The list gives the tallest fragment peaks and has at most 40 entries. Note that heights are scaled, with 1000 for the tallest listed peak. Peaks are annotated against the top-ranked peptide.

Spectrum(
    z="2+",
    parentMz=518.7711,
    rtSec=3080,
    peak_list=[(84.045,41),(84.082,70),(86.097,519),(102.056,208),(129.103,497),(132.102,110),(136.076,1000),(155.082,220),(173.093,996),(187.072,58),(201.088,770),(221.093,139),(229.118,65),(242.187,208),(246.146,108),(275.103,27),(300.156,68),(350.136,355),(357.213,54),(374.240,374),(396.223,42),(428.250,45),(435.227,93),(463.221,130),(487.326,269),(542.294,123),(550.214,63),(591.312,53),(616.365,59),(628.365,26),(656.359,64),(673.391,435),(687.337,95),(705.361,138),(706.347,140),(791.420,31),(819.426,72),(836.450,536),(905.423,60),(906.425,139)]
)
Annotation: 132.102: y1 +I, 246.146: y2 +N, 374.240: y3 +K, 487.326: y4 +I, 616.365: y5 +E, 673.391: y6 +G, 836.450: y7 +Y, 201.088: b2 +AE, 550.214: b5 +YGE, 229.118: y2-NH3, 357.213: y3-NH3, 656.359: y6-NH3, 819.426: y7-NH3, 173.093: a2, 187.072: int(GE), 221.093: int(YG), 242.187: int(IK), 300.156: int(GEI), 350.136: int(EYG), 428.250: int(GEIK), 463.221: int(YGEI), 84.045: immonium E-H2O, 84.082: immonium K-NH3, 86.097: immonium L/I, 102.056: immonium E, 136.076: immonium Y
Plausible peptides: {"AEYGEIKNI": "99%"}
Modified residues: none
Precursor mass error: +3.8 ppm
Explained intensity: 80%
Protein: RNA-binding protein 8A (RBM8A, Q9Y5S9)
Location: 94-102
Residues whose order the peaks leave open: A1-E2

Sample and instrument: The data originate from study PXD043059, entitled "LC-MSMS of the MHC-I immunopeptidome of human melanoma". Sample from Homo sapiens. Sample conditions: extract: MHC class I immunoprecipitated peptides. No protease step here; the peptides were measured undigested. The peptides were measured on orbitrap.